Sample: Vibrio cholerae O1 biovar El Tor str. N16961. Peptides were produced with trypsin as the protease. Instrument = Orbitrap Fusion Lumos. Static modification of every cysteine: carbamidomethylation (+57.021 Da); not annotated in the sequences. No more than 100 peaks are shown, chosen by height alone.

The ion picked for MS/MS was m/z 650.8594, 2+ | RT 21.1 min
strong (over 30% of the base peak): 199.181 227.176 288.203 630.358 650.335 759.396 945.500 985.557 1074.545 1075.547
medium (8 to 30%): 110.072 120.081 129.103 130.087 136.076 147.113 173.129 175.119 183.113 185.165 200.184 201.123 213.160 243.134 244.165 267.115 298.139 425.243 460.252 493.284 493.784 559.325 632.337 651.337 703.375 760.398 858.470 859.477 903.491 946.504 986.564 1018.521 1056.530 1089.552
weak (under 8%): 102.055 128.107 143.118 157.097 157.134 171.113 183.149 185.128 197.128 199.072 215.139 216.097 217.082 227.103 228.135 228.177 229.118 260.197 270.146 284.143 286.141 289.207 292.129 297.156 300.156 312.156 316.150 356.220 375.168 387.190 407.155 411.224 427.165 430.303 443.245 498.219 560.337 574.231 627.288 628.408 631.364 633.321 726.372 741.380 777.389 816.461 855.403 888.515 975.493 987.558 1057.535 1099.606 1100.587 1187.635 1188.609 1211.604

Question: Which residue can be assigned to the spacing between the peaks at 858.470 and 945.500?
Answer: They sit 87.030 apart, and that matches serine (S) (residue mass 87.032).

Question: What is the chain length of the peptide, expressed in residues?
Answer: 12 residues in total.

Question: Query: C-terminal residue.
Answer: Arginine, written R.

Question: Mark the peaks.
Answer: y1+ 175.119 | y2+ 288.203 | y4+ 460.252 | y5+ 559.325 | y6+ 630.358 | y7+ 759.396 | y8+ 858.470 | y9+ 945.500 | y10+ 1074.545 | y11+ 1187.635 | b2+ 227.176 | b3+ 356.220 | y10-H2O+ 1056.530 | b4-H2O+ 425.243 | a2+ 199.181 | int VG-CO 129.103 | int AV-CO 143.118 | int VG 157.097 | int AV 171.113 | int ES-H2O 199.072 | int VE-CO 201.123 | int IE-CO 215.139 | int ES 217.082 | int AVG 228.135 | int VE 229.118 | int IE 243.134 | int GDL 286.141 | int ESV-H2O 298.139 | int VEA 300.156 | int ESV 316.150 | int SVEA 387.190 | imm(E) 102.055 | a2+ M+1 200.184 | b2+ M+1 228.177 | y2+ M+1 289.207 | y6+ M+1 631.364 | y7+ M+1 760.398 | y8+ M+1 859.477 | y9+ M+1 946.504 | y10-H2O+ M+1 1057.535 | y10+ M+1 1075.547

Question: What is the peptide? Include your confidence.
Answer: LIESVEAVGDLR
Chance of being right: 99%

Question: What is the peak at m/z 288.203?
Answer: The ion y2+ accounts for m/z 288.203: the last 2 residues (LR), charge 1+.

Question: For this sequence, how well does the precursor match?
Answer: Calculated m/z: 650.8590; error: +0.6 ppm.

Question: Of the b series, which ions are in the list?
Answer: b2 and b3.

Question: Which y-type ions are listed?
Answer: y1, y2, y4, y5, y6, y7, y8, y9, y10 and y11.